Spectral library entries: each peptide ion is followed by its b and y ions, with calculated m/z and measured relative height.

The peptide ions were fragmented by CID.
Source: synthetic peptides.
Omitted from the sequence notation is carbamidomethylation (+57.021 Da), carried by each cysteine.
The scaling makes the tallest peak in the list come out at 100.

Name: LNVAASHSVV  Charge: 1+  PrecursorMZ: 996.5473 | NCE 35
441.246 ... 10.0% y4
528.278 ... 10.0% y5
556.309 ... 2.0% b6
599.315 ... 6.0% y6
670.352 ... 6.0% y7
693.368 ... 24.0% b7
769.420 ... 4.0% y8
780.400 ... 59.0% b8
879.468 ... 100.0% b9
883.463 ... 1.0% y9

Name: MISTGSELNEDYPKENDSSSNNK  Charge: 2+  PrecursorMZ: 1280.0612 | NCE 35
462.231 ... 5.0% y4
549.263 ... 4.0% y5
636.295 ... 34.0% y6
691.813 ... 1.0% y12^2+
706.308 ... 3.0% b7
749.326 ... 2.0% y13^2+
751.322 ... 9.0% y7
783.361 ... 7.0% b14^2+
819.392 ... 5.0% b8
847.883 ... 5.0% b15^2+
865.365 ... 17.0% y8
870.869 ... 1.0% y15^2+
927.411 ... 5.0% y16^2+
933.435 ... 13.0% b9
991.932 ... 6.0% y17^2+
994.407 ... 17.0% y9
1035.448 ... 6.0% y18^2+
1062.477 ... 11.0% b10
1063.959 ... 9.0% y19^2+
1114.483 ... 19.0% y20^2+
1122.502 ... 8.0% y10
1149.987 ... 19.0% b21^2+
1157.999 ... 47.0% y21^2+
1177.504 ... 40.0% b11
1207.008 ... 6.0% b22^2+
1214.541 ... 4.0% y22^2+
1219.555 ... 100.0% y11
1340.568 ... 12.0% b12
1382.618 ... 94.0% y12
1497.645 ... 21.0% y13
1565.715 ... 2.0% b14
1626.688 ... 10.0% y14
1694.758 ... 8.0% b15
1740.731 ... 15.0% y15
1808.801 ... 3.0% b16
1853.815 ... 9.0% y16
1923.828 ... 20.0% b17
1982.857 ... 2.0% y17

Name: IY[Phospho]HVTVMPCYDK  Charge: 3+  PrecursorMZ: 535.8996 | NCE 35
262.140 ... 4.0% y2
293.121 ... 3.0% y4^2+
297.128 ... 1.0% b4^2+
341.647 ... 45.0% y5^2+
347.652 ... 14.0% b5^2+
357.121 ... 7.0% b2
397.186 ... 16.0% b6^2+
407.167 ... 29.0% y6^2+
425.203 ... 15.0% y3
456.701 ... 4.0% y7^2+
462.706 ... 15.0% b7^2+
494.180 ... 10.0% b3
507.225 ... 10.0% y8^2+
511.232 ... 7.0% b8^2+
585.234 ... 4.0% y4
593.248 ... 5.0% b4
625.289 ... 1.0% y10^2+
672.779 ... 3.0% b10^2+
682.286 ... 100.0% y5
694.296 ... 9.0% b5
730.293 ... 6.0% b11^2+
746.804 ... 4.0% y11^2+
793.364 ... 20.0% b6
813.327 ... 18.0% y6
912.395 ... 8.0% y7
924.405 ... 15.0% b7

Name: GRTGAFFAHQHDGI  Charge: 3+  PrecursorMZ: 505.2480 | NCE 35
189.123 ... 3.4% y2
295.656 ... 3.4% b6^2+
304.150 ... 3.4% y3
353.667 ... 17.2% y6^2+
369.190 ... 6.9% b7^2+
389.186 ... 10.3% y7^2+
404.709 ... 11.5% b8^2+
441.209 ... 9.2% y4
443.236 ... 100.0% b5
473.238 ... 21.8% b9^2+
536.254 ... 1.1% y9^2+
537.267 ... 12.6% b10^2+
569.268 ... 6.9% y5
590.305 ... 31.0% b6
600.283 ... 1.1% y11^2+
605.797 ... 29.9% b11^2+
650.807 ... 3.4% y12^2+
663.310 ... 24.1% b12^2+
691.821 ... 41.4% b13^2+
706.327 ... 21.8% y6
737.373 ... 18.4% b7
777.364 ... 11.5% y7
808.410 ... 20.7% b8
924.432 ... 2.3% y8
945.469 ... 3.4% b9
1073.528 ... 3.4% b10

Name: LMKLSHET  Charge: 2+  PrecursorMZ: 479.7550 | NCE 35
245.132 ... 11.1% b2
249.108 ... 3.0% y2
287.175 ... 2.0% b5^2+
355.705 ... 7.1% b6^2+
357.693 ... 29.3% y6^2+
373.227 ... 5.1% b3
386.167 ... 9.1% y3
420.226 ... 100.0% b7^2+
423.213 ... 17.2% y7^2+
473.199 ... 10.1% y4
486.311 ... 7.1% b4
573.343 ... 4.0% b5
586.283 ... 25.2% y5
710.402 ... 17.2% b6
714.378 ... 53.5% y6
839.444 ... 4.0% b7
845.419 ... 7.1% y7

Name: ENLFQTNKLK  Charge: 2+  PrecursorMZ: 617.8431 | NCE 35
244.093 ... 23.0% b2
260.197 ... 15.0% y2
357.177 ... 23.0% b3
388.292 ... 8.0% y3
439.758 ... 17.0% y7^2+
488.248 ... 2.0% b8^2+
496.300 ... 44.0% y8^2+
502.335 ... 20.0% y4
504.245 ... 6.0% b4
544.790 ... 9.0% b9^2+
553.322 ... 50.0% y9^2+
603.382 ... 62.0% y5
632.304 ... 4.0% b5
731.441 ... 66.0% y6
733.352 ... 8.0% b6
847.394 ... 3.0% b7
878.509 ... 100.0% y7
975.489 ... 11.0% b8
991.594 ... 26.0% y8
1088.573 ... 37.0% b9
1105.636 ... 1.0% y9

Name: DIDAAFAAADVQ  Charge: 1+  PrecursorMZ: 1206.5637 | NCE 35
503.246 ... 2.0% y5
574.283 ... 2.0% y6
633.288 ... 2.0% b6
704.325 ... 7.0% b7
721.352 ... 2.0% y7
775.362 ... 16.0% b8
846.399 ... 21.0% b9
961.426 ... 26.0% b10
1060.495 ... 100.0% b11

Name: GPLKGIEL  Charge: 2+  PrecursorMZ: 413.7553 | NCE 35
132.102 ... 23.0% y1
155.081 ... 6.0% b2
261.145 ... 9.0% y2
268.166 ... 7.0% b3
336.718 ... 1.0% y6^2+
348.208 ... 21.0% b7^2+
385.245 ... 5.0% y7^2+
396.261 ... 13.0% b4
431.250 ... 4.0% y4
559.345 ... 14.0% y5
566.366 ... 36.0% b6
672.429 ... 18.0% y6
695.409 ... 100.0% b7